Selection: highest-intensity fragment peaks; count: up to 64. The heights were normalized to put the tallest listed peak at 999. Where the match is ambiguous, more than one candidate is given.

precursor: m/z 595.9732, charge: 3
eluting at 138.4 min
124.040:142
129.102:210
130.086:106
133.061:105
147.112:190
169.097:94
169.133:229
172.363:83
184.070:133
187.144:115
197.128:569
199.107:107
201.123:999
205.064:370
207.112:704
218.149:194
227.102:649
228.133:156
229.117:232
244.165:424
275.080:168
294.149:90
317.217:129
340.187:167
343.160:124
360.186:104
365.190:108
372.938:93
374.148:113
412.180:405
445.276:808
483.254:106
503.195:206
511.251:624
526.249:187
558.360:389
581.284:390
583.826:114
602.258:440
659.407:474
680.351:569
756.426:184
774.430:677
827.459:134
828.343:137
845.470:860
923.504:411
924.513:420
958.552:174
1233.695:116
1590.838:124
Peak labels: 147.112 = y1 +K, 218.149 = y2 +A, 317.217 = y3 +V, 445.276 = y5 +GA, 558.360 = y6 +L, 659.407 = y7 +T, 774.430 = y8 +D, 845.470 = y9 +A, 958.552 = y10 +I, 229.117 = b2 +DL, 343.160 = b3 +N, 503.195 = b4 +C(cam), 602.258 = b5 +V, 129.102 = y1-H2O, 130.086 = y1-NH3, 756.426 = y8-H2O, 827.459 = y9-H2O, 583.826 = y12-H2O++, 201.123 = a2, 169.133 = internal VP-CO, 197.128 = internal VP, 199.107 = internal PE-CO, 227.102 = internal PE, 228.133 = internal LN, 275.080 = internal NC(cam), 340.187 = internal PEI, 374.148 = internal NC(cam)V, 526.249 = internal PEIAD
Putative peptide: DLNC(cam)VPEIADTLGAVAK (prob. 99%)
Modifications: carbamidomethylation on C4
Elemental formula: C76H128N20O27S
Mass error: -0.0 ppm
Bonds covered: 13 of 16
Species: Mus musculus
Measured neutral mass: 1784.898 Da

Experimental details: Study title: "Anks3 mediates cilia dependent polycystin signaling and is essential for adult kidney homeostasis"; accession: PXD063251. The specimen is from Mus musculus. Conditions of this sample: strain: Pkd1 flox/flox; Pax8rtTA; TetOCre; material: primary kidney cell culture; extract: anti-Anks3 immunoprecipitate, 75 kDa gel band. The enzyme used for digestion was trypsin. Mass spectrometer used: Q Exactive Plus.